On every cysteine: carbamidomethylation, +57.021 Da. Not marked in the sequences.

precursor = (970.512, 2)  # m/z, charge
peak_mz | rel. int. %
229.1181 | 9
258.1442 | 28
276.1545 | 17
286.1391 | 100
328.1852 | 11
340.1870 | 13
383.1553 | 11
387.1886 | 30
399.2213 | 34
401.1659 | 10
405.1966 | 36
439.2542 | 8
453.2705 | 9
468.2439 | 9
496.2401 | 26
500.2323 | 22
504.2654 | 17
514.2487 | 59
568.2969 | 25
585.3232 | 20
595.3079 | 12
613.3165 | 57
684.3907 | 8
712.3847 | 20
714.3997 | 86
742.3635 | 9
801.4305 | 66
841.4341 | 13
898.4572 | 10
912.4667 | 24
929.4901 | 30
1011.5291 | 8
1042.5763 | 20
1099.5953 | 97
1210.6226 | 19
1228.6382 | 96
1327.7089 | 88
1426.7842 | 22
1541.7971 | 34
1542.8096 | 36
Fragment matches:
  276.1545 y_2 +EK
  405.1966 y_3 +E
  504.2654 y_4 +V
  714.3997 y_6 +PL
  801.4305 y_7 +S
  929.4901 y_8 +Q
  1042.5763 y_9 +L
  1099.5953 y_10 +G
  1228.6382 y_11 +E
  1327.7089 y_12 +V
  1426.7842 y_13 +V
  1541.7971 y_14 +D
  286.1391 b_3 +DGL
  399.2213 b_4 +L
  514.2487 b_5 +D
  613.3165 b_6 +V
  712.3847 b_7 +V
  841.4341 b_8 +E
  898.4572 b_9 +G
  1011.5291 b_10 +L
  387.1886 y_3-18
  912.4667 y_8-17
  1210.6226 y_11-18
  496.2401 b_5-18
  595.3079 b_6-18
  258.1442 a_3
  585.3232 a_6
  684.3907 a_7
  229.1181 int LD
  328.1852 int LDV
  439.2542 int PLVE
  568.2969 int PLVEE
  1542.8096 y_14 iso1
Suggested sequence: DGLLDVVEGLQSPLVEEK
ID confidence: 99%
Lower-ranked matches: none in contention
Molecular formula: C85H142N20O31 | Calculated mass: 1939.0150 Da | Bond coverage: 13 of 17 | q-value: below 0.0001 | Measured neutral mass: 1939.009 Da | Stretches of unproven order: D1-L3, P13-L14, E17-K18

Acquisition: Material from Cricetulus griseus was analysed. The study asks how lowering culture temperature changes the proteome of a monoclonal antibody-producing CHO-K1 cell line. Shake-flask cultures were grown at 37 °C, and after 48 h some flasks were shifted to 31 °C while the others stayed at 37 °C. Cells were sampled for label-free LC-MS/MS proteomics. The sample: strain: CHO-K1 (monoclonal antibody producing); material: cells; medium: SFM-II; treatment: temperature shift to 31 °C. Protease: trypsin. Instrument: Orbitrap Eclipse (fragmentation by HCD).